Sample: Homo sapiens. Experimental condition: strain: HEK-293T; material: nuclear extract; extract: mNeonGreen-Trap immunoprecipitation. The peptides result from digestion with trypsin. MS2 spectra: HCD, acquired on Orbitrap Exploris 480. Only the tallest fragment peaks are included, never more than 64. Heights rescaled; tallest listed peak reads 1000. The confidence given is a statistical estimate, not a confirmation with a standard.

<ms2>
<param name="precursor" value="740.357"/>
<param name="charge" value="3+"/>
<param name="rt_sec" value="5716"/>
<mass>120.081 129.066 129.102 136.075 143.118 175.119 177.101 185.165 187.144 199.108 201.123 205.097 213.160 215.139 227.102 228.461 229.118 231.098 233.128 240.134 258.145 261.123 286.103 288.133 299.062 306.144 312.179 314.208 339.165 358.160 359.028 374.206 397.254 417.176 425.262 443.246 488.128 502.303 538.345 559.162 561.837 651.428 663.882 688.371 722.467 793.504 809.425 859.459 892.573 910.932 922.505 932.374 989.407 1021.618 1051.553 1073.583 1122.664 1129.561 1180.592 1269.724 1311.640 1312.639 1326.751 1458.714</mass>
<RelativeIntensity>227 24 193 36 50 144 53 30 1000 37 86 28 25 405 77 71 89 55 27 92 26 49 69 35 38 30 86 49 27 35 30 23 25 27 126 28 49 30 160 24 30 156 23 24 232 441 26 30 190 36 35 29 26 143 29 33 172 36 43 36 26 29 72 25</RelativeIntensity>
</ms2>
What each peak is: 809.425 (y6), 922.505 (y7 +L), 1051.553 (y8 +E), 1180.592 (y9 +E), 1311.640 (y10 +M), 1458.714 (y11 +F), 910.932 (y15^2+), 286.103 (b3 +[+42.0106]-AGD), 129.102 (y1-H2O), 258.145 (y2-NH3), 120.081 (F immonium), 136.075 (Y immonium), 1312.639 (y10 isotope)
Likeliest peptide: [+42.0106]-AGDLSAGFFMEELNTYRQK, probability 0.90
Chemical formula: C98H147N25O32S; Backbone bonds with an ion: 8 of 18; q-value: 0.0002; Precursor neutral mass: 2218.049 Da; Order taken from the database: A1-D3, S5-F8, N14-K19